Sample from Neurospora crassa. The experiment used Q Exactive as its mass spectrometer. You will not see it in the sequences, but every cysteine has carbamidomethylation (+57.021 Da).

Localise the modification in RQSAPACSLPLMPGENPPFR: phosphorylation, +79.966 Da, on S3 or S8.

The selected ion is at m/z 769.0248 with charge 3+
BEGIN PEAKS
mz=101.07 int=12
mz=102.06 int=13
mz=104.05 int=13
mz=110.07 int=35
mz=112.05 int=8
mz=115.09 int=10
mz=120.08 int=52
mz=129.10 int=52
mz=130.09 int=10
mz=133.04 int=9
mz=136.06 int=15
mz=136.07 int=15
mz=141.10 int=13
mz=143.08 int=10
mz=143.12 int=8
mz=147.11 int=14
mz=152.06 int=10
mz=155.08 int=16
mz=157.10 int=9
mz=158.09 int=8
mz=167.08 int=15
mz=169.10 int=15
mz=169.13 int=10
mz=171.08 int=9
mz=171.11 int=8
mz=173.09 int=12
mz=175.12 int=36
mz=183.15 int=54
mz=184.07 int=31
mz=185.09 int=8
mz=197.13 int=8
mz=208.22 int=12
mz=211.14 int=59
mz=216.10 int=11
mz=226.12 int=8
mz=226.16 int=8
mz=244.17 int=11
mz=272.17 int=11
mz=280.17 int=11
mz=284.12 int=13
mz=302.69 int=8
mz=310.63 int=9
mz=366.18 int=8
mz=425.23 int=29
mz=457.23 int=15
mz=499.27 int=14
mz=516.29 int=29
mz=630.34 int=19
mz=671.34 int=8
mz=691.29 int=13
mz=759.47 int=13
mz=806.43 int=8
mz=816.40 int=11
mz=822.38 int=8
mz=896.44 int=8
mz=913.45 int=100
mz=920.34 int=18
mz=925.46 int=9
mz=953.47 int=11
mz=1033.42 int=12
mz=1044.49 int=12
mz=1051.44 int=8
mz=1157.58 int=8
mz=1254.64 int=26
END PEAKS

S3, not S8, is consistent with b5++ at 310.63 and b6 at 691.29. Modified at S3: RQS(ph)APACSLPLMPGENPPFR.

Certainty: 99%
Annotation: imm Q 101.07, imm E 102.06, imm M 104.05, imm F 120.08, imm C(cam) 133.04, int AP-CO 141.10, int PG 155.08, y1-NH3 158.09, int AP 169.10, y1 175.12, int LP-CO 183.15, int LP 211.14, int PGE 284.12, b5++ 310.63, b4-H3PO4 425.23, y8++ 457.23, y4-NH3 499.27, y4 516.29, y5 630.34, b6 691.29, y7 816.40, y8-NH3 896.44, y8 913.45, b8-H2O 920.34, b9-H3PO4 953.47, b9-H2O 1033.42, y9 1044.49, b9 1051.44, y10 1157.58, y11 1254.64